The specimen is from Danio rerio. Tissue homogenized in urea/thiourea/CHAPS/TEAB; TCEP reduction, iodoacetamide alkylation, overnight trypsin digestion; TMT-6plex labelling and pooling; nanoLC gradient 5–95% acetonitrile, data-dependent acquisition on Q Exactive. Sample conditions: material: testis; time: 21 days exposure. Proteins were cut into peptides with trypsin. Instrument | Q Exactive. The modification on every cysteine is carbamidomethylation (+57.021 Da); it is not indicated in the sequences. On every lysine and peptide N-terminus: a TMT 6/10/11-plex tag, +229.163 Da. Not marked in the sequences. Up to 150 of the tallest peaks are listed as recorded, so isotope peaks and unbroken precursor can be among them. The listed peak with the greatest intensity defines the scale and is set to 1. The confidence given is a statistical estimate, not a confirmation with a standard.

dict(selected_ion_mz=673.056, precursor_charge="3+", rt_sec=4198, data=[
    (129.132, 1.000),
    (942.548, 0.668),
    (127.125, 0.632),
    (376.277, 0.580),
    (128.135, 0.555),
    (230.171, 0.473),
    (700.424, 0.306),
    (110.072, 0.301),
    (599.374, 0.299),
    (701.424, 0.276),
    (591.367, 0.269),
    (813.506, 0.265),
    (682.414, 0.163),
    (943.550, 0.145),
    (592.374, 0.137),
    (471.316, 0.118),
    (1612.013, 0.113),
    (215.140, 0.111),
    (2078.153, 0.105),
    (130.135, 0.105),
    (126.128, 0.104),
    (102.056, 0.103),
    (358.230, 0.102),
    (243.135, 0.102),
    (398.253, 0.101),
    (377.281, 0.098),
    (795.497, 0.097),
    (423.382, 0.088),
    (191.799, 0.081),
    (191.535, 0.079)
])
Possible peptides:
1) QIQTLEIELESQK (0.99)
Monoisotopic mass: 2016.1509 Da; Explained intensity: 89%; Measured neutral mass: 2016.146 Da; Order taken from the database: I7-E10, S11-Q12
Identified fragments: immonium E = 102.056 | reporter ion = 126.128 | reporter ion = 127.125 | reporter ion = 128.135 | reporter ion = 129.132 | reporter ion = 130.135 | internal TL = 215.140 | cleaved tag = 230.171 | internal LE = 243.135 | b1 = 358.230 | y1 = 376.277 | y1 M+1 = 377.281 | b2 = 471.316 | y3 = 591.367 | y3 M+1 = 592.374 | b3 = 599.374 | b4-H2O = 682.414 | b4 = 700.424 | b4 M+1 = 701.424 | b5-H2O = 795.497 | b5 = 813.506 | b6 = 942.548 | b6 M+1 = 943.550